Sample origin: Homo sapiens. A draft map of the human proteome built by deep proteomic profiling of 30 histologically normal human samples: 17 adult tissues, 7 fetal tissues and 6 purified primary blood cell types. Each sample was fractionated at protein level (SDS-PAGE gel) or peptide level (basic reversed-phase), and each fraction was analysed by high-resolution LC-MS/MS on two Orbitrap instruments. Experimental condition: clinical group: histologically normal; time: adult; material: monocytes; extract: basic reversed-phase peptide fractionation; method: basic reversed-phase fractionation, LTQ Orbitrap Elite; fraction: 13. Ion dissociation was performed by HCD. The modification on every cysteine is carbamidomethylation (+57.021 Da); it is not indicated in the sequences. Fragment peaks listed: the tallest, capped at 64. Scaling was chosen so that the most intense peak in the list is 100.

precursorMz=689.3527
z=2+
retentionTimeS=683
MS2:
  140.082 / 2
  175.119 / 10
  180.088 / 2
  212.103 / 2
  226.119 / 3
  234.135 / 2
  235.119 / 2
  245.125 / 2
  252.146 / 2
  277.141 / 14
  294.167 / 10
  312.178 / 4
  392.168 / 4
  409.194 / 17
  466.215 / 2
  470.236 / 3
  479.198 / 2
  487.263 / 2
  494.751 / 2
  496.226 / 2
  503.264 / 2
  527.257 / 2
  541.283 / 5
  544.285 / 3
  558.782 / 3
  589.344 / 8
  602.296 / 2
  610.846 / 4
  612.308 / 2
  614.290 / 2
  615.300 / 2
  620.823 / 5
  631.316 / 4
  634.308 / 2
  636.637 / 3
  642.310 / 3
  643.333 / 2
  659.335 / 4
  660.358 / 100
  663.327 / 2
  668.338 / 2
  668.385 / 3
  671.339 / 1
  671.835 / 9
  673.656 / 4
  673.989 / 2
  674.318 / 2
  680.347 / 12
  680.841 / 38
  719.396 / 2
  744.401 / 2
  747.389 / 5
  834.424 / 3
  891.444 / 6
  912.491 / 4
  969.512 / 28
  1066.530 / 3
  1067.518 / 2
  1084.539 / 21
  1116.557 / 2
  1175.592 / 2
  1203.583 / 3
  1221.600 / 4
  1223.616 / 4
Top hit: HRDGPALSGPQSR
Estimated probability: 99%
Modified residues: none; Molecular formula: C56H92N22O19; Error: -0.0 ppm; Matched intensity: 56%; Backbone bonds with an ion: 11 of 12; Protein match: Thymidine phosphorylase (TYMP, P19971); Location: 441-453; Neutral mass: 1376.691 Da
Fragment matches: 175.119: y1, 226.119: int(PQ), 245.125: y2-NH3, 277.141: b2-NH3, 294.167: b2, 392.168: b3-NH3, 409.194: b3, 466.215: b4, 470.236: y4-NH3, 487.263: y4, 494.751: b10²⁺, 527.257: y5-NH3, 544.285: y5, 558.782: b11²⁺, 602.296: b12²⁺, 612.308: y12-NH3²⁺, 614.290: y6-NH3, 620.823: y12²⁺, 631.316: y6, 634.308: b6, 680.347: parent-H2O²⁺, 680.841: parent-NH3²⁺, 719.396: a7, 744.401: y7, 747.389: b7, 834.424: b8, 891.444: b9, 912.491: y9, 969.512: y10, 1066.530: y11-H2O, 1067.518: y11-NH3, 1084.539: y11, 1116.557: b11, 1175.592: a12, 1203.583: b12, 1223.616: y12-NH3